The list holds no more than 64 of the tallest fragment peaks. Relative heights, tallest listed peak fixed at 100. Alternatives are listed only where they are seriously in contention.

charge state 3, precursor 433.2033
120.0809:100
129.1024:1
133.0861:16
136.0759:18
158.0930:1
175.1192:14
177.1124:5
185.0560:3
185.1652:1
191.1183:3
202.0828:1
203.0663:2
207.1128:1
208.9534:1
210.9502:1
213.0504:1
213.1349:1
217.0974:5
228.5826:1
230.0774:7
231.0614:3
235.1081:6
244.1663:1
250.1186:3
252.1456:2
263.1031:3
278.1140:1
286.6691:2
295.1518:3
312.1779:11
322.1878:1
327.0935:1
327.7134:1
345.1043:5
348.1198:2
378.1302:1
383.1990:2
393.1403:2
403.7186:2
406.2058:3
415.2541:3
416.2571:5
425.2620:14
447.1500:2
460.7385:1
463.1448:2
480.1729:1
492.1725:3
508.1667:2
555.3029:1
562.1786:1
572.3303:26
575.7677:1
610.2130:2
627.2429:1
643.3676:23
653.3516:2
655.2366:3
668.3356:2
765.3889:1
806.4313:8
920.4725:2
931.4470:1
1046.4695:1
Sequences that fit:
- FDDNYAFLHR, probability 99%
Modifications: none
Molecular formula: C60H80N16O17
Calculated mass: 1296.5887 Da
Share of listed intensity explained: 78%
Bond coverage: 9 of 9
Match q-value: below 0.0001
Protein: DNA dC->dU-editing enzyme APOBEC-3F (APOBEC3F, Q8IUX4)
Neutral mass: 1296.588 Da
Fragment matches: 120.0809 (imm(F)), 136.0759 (imm(Y)), 158.0930 (y1-NH3), 175.1192 (y1), 202.0828 (int DN-CO), 203.0663 (int DD-CO), 213.1349 (y3++), 230.0774 (int DN), 231.0614 (int DD), 235.1081 (a2), 250.1186 (int NY-CO), 263.1031 (b2), 278.1140 (int NY), 286.6691 (y4++), 295.1518 (y2-NH3), 312.1779 (y2), 322.1878 (y5++), 345.1043 (int DDN), 378.1302 (b3), 393.1403 (int DNY), 403.7186 (y6++), 425.2620 (y3), 460.7385 (y7++), 492.1725 (b4), 508.1667 (int DDNY), 555.3029 (y4-NH3), 572.3303 (y4), 575.7677 (y9++), 627.2429 (a5), 643.3676 (y5), 655.2366 (b5), 806.4313 (y6), 920.4725 (y7)

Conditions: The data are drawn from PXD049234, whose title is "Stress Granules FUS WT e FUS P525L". The sample analysed here came from Homo sapiens. The study characterises the protein content of stress granules in a neural human cell model carrying wild-type FUS or the ALS-linked FUS P525L mutant. Stress granules induced by arsenite were immunoprecipitated through GFP-tagged G3BP1, with beads-only controls, in triplicate. Conditions of this sample: material: stress granule immunoprecipitate; genotype: FUS P525L; treatment: anti-GFP pull-down (GFP-G3BP1); stress: sodium arsenite 0.5 mM. Protease used: trypsin. Measured on Orbitrap Exploris 480 (HCD).